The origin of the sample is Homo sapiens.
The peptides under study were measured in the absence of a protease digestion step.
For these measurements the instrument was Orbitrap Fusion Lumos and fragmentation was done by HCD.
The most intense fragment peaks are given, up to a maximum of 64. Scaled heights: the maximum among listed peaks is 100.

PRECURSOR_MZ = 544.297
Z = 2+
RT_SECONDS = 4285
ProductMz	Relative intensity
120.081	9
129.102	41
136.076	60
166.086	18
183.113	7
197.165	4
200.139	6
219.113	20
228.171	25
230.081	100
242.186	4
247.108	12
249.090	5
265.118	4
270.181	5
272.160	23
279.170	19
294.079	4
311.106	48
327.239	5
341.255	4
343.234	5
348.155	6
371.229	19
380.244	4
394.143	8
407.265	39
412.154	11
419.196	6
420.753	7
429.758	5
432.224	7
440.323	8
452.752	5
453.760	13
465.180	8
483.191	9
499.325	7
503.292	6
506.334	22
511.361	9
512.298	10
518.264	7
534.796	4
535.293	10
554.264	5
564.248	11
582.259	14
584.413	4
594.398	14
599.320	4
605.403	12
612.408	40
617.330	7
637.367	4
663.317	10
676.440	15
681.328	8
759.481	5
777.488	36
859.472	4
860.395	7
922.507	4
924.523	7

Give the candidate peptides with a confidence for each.
YM[Oxidation]TAVVKLF
Assignment confidence: 0.99

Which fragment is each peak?
ion	m/z
Imm-F	120.081
Imm-Y	136.076
y1	166.086
int. VK	228.171
int. KL	242.186
b2-64	247.108
int. M[Oxidation]T	249.090
int. AVV	270.181
int. TAV	272.160
y2	279.170
b2	311.106
int. VVK	327.239
int. VKL	341.255
b3-64	348.155
int. TAVV	371.229
y7-18^2	380.244
b3-18	394.143
y3	407.265
b3	412.154
b4-64	419.196
int. VVKL	440.323
b8-18^2	452.752
y8-18^2	453.760
b4-18	465.180
b4	483.191
y4	506.334
parent-64^2	512.298
b5-64	518.264
parent-18^2	535.293
a5	554.264
b5-18	564.248
b5	582.259
y5	605.403
b6-64	617.330
b6-18	663.317
y6	676.440
b6	681.328
y7-18	759.481
y7	777.488
b8	922.507
y8	924.523

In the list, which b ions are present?
b2, b3, b4, b5, b6 and b8.

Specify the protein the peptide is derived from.
Cytochrome b-245 light chain (CYBA, P13498), residues 72 to 80.

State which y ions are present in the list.
y1, y2, y3, y4, y5, y6, y7 and y8.

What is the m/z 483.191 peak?
Ion: b4. m/z: 483.191. Corresponds to the first 4 residues (YMTA), charge 1+.